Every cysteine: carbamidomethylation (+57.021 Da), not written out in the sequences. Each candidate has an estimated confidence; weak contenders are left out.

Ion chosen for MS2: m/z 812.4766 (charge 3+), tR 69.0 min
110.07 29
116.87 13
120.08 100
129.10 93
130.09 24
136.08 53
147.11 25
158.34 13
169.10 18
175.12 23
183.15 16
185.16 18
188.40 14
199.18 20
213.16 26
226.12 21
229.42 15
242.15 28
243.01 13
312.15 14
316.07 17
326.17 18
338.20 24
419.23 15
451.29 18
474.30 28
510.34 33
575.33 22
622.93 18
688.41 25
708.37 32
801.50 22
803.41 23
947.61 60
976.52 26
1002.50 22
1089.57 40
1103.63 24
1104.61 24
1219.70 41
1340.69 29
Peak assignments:
- 110.07: H immonium
- 129.10: y1-H2O+
- 130.09: y1-NH3+
- 147.11: y1+
- 338.20: b3+
- 451.29: b4+
- 474.30: y8++
- 510.34: y4+
- 575.33: internal-PQIVH
- 688.41: internal-PQIVHL
- 947.61: y8+
- 1103.63: b10+
- 1219.70: y11+
Leading candidate: [Gln->pyro-Glu]-QIILQKPGQNISGQPQIVHLLK (0.90)
Calculated monoisotopic mass: 2434.4060 Da; Error: +0.8 ppm; Cleavages seen: 7 of 21; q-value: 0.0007; Source protein: Host cell factor 1 isoform X1 (LOC551801, A0A7M7IJP2); Protein positions: 589-610; Protein's organism: Apis mellifera; Neutral mass: 2434.408 Da

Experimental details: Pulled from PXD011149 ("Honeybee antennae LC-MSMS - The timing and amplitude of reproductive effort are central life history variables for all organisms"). Species: Apis mellifera. Proteolytic enzyme: trypsin. Acquired on Q Exactive.